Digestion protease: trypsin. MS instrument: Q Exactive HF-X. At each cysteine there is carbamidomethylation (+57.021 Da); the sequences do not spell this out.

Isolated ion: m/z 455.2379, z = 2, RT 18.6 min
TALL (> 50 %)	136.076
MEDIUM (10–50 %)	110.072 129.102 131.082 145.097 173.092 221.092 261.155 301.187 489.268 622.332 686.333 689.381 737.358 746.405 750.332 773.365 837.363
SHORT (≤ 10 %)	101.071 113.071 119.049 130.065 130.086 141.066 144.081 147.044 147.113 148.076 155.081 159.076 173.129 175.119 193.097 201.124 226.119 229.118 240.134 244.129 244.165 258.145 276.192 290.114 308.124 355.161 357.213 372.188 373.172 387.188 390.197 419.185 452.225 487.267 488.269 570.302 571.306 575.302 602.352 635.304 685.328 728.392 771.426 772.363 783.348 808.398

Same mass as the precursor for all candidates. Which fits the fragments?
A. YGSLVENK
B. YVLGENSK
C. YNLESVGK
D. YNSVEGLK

YGSLVENK, choice A.

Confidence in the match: confident
Fragment assignments: 129.102 y1-18 | 130.086 y1-17 | 136.076 imm. Y | 147.113 y1 | 173.129 int. SL-28 | 193.097 a2 | 201.124 int. SL | 221.092 b2 | 229.118 int. VE | 240.134 int. GSL-18 | 244.129 y2-17 | 258.145 int. GSL | 261.155 y2 | 290.114 b3-18 | 308.124 b3 | 357.213 int. GSLV | 372.188 y3-18 | 373.172 y3-17 | 390.197 y3 | 489.268 y4 | 602.352 y5 | 689.381 y6 | 728.392 y7-18 | 746.405 y7
Likely also present: TADGINYR, charge 2, m/z 455.22; its peaks: 173.092 b2 | 175.119 y1 | 452.225 y3 | 622.332 y5 | 737.358 y6 | 808.398 y7